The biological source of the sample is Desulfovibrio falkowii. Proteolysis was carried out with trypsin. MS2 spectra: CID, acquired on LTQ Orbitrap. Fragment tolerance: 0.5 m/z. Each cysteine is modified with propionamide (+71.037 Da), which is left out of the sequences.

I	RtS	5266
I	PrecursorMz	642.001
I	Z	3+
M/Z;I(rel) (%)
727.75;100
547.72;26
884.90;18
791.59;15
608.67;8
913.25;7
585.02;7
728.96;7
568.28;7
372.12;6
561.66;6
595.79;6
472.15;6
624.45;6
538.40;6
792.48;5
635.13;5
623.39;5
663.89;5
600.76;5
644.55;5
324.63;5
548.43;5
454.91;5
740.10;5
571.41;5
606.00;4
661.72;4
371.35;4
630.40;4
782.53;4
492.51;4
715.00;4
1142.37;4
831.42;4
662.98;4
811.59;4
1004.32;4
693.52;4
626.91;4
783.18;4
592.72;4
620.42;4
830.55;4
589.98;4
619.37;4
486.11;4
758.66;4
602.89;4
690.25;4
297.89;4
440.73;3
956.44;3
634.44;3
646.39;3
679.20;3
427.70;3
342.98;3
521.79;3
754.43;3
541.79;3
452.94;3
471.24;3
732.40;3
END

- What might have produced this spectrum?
  1. VGSVQPFDPSKIEEHVR, very strong

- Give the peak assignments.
  471.24 -> b5, 547.72 -> y9^2, 568.28 -> b6, 727.75 -> y12^2, 791.59 -> y13^2, 830.55 -> b8, 884.90 -> y15^2

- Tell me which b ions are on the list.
  b5, b6 and b8.